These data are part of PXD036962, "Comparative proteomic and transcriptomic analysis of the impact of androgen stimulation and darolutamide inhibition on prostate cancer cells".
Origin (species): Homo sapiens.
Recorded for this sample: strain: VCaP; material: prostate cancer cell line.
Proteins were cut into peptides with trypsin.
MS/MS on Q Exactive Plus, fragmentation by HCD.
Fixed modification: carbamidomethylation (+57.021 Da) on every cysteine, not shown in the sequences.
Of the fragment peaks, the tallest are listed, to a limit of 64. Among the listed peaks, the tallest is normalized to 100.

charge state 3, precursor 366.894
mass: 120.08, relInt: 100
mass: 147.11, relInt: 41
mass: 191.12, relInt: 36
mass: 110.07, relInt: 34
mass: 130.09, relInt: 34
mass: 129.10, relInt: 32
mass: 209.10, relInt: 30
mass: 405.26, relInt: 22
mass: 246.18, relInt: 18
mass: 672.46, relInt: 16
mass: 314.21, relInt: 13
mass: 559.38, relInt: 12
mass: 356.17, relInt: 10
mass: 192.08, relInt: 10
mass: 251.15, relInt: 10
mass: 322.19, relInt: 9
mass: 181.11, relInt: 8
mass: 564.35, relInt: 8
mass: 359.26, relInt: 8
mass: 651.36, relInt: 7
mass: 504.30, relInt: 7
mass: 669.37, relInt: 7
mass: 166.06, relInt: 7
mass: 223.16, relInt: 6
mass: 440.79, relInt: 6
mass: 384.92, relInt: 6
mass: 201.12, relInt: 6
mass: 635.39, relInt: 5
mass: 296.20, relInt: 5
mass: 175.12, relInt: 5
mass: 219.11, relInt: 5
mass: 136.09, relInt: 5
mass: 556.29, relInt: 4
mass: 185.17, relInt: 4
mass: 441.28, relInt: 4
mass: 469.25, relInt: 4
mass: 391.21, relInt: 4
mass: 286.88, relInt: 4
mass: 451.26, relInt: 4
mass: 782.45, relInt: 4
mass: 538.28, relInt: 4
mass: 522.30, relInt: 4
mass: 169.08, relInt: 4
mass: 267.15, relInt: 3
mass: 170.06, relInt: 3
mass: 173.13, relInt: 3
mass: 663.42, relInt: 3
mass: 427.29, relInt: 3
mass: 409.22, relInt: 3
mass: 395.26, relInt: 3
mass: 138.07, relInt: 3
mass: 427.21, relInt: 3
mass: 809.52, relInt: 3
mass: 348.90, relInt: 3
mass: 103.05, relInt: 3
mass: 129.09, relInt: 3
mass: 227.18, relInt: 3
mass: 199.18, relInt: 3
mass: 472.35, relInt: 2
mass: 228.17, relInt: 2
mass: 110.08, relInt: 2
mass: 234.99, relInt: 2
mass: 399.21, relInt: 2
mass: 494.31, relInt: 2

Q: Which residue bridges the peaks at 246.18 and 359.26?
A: The observed gap, 113.08, agrees with the residue mass of leucine or isoleucine (L/I), 113.08.

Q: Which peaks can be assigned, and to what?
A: 147.11 -> y(1), 246.18 -> y(2), 359.26 -> y(3), 472.35 -> y(4), 559.38 -> y(5), 672.46 -> y(6), 809.52 -> y(7), 405.26 -> y(7)^2, 440.79 -> y(8)^2, 219.11 -> b(2), 427.21 -> b(4), 129.10 -> y(1)-H2O, 130.09 -> y(1)-NH3, 228.17 -> y(2)-H2O, 191.12 -> a(2), 399.21 -> a(4), 173.13 -> int. LS-CO, 181.11 -> int. AH-CO, 199.18 -> int. IL-CO, 201.12 -> int. LS, 209.10 -> int. AH, 223.16 -> int. HL-CO, 227.18 -> int. IL, 251.15 -> int. HL, 296.20 -> int. LSI-H2O, 314.21 -> int. LSI, 322.19 -> int. AHL, 356.17 -> int. FAH, 409.22 -> int. AHLS, 427.29 -> int. LSIL, 451.26 -> int. HLSI, 469.25 -> int. FAHL, 110.07 -> immonium H, 120.08 -> immonium F

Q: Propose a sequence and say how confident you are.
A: AFAHLSILVK
Match probability: 99%
Close rivals: none in contention

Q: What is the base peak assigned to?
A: The annotation at m/z 120.08 is immonium F, which stands for the immonium ion of phenylalanine.

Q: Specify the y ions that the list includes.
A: y1, y2, y3, y4, y5, y6, y7 and y8.